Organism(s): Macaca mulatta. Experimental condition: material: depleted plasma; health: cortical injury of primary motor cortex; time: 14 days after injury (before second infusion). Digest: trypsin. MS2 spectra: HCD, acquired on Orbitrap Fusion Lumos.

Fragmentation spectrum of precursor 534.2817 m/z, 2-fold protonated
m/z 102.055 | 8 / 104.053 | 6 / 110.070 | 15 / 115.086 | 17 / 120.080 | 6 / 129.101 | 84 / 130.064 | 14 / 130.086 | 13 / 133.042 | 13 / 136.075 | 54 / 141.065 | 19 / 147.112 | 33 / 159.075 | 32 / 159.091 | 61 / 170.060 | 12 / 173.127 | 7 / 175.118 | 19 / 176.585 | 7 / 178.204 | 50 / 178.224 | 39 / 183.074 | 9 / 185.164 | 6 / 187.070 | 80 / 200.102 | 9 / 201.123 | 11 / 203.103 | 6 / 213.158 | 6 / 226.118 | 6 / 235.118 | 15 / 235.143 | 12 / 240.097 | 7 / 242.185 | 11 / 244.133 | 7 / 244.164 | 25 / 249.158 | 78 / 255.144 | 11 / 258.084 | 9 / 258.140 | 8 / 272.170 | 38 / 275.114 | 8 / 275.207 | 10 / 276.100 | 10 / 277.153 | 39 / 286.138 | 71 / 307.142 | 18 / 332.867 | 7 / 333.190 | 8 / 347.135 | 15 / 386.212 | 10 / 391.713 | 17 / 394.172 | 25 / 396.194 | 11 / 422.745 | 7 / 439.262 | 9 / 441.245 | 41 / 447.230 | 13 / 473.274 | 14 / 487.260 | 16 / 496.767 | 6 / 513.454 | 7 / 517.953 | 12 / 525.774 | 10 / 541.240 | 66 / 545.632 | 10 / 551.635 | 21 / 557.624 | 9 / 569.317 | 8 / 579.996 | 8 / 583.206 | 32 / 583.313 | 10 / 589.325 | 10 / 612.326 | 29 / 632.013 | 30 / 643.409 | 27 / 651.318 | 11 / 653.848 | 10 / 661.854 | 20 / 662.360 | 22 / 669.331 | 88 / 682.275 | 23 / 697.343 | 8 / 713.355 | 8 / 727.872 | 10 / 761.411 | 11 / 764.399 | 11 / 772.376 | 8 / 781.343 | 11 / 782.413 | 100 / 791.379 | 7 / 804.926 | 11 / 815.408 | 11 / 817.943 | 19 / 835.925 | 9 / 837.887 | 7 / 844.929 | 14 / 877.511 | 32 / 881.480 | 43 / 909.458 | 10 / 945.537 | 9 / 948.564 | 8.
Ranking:
1. GEVLKFSC[+57.0215]K, 99%
PTMs: carbamidomethylation on C8
Elemental formula: C47H78N12O14S
Theoretical neutral mass: 1066.5481 Da
Intensity explained: 39%
Bonds covered: 7 of 8
Termini: one end was not made by the enzyme
Annotation: 782.413 y6 | 669.331 y5 | 129.101 y1-H2O | 187.070 b2 | 286.138 b3 | 541.240 y4 | 881.480 y7 | 441.245 y7^2+ | 147.112 y1 | 159.075 a2 | 394.172 y3 | 307.142 y2 | 391.713 y6^2+ | 130.086 y1-NH3 | 133.042 immonium C(cam) | 761.411 b7 | 764.399 y6-H2O | 651.318 y5-H2O | 102.055 immonium E | 258.140 a3 | 496.767 y8-H2O^2+ | 120.080 immonium F